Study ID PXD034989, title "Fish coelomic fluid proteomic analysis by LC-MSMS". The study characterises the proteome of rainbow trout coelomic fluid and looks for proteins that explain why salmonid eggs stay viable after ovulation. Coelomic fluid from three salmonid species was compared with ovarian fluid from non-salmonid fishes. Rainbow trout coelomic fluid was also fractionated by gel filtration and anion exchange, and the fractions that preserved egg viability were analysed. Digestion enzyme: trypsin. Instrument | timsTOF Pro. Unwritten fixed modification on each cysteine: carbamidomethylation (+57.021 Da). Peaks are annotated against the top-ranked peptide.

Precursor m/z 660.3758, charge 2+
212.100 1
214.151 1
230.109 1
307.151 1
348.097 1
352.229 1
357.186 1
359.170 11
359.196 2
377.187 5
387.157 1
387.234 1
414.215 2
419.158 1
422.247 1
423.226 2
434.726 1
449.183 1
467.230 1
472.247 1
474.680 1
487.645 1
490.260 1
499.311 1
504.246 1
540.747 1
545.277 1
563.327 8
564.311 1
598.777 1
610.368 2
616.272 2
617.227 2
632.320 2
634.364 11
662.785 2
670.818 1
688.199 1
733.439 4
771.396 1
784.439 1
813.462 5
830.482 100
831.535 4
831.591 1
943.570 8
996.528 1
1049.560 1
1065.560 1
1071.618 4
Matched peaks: 563.327 -> y4; 634.364 -> y5; 733.439 -> y6; 830.482 -> y7; 943.570 -> y8; 1071.618 -> y9; 377.187 -> b3; 490.260 -> b4; 813.462 -> y7-NH3; 359.170 -> b3-H2O; 472.247 -> b4-H2O
Candidates, best first: {"FTQLPVAFLQR": "99%"}
Elemental formula: C63H98N16O15; Calculated monoisotopic mass: 1318.7398 Da; Precursor mass error: -2.1 ppm; Share of listed intensity explained: 74%; Cleavages seen: 6 of 10; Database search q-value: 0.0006